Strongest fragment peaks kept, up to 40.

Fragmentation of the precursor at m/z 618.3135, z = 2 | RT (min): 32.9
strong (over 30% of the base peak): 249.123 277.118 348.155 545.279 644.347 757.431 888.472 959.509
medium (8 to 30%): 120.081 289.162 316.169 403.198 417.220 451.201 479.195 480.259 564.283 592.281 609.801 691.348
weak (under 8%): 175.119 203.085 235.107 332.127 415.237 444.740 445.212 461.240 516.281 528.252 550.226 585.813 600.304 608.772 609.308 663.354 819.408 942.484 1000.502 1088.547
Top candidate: FEAMLVQQNR
Estimated confidence: 0.99
Alternatives: none in contention
PTMs: none; Theoretical neutral mass: 1234.6128 Da; Precursor error: -0.3 ppm; Bond coverage: 9 of 9
Annotation:
175.119,y1
289.162,y2
417.220,y3
545.279,y4
644.347,y5
757.431,y6
888.472,y7
444.740,y7^2+
959.509,y8
480.259,y8^2+
1088.547,y9
277.118,b2
348.155,b3
479.195,b4
592.281,b5
691.348,b6
819.408,b7
528.252,y4-NH3
942.484,y8-NH3
249.123,a2
451.201,a4
564.283,a5
663.354,a6
609.308,precursor-H2O^2+
609.801,precursor-NH3^2+
203.085,AM internal
316.169,AML internal
332.127,EAM internal
415.237,AMLV internal
445.212,EAML internal
120.081,imm F

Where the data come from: Sample conditions: run type: standard. Fragmentation type: HCD. These are synthetic peptides, not a digest.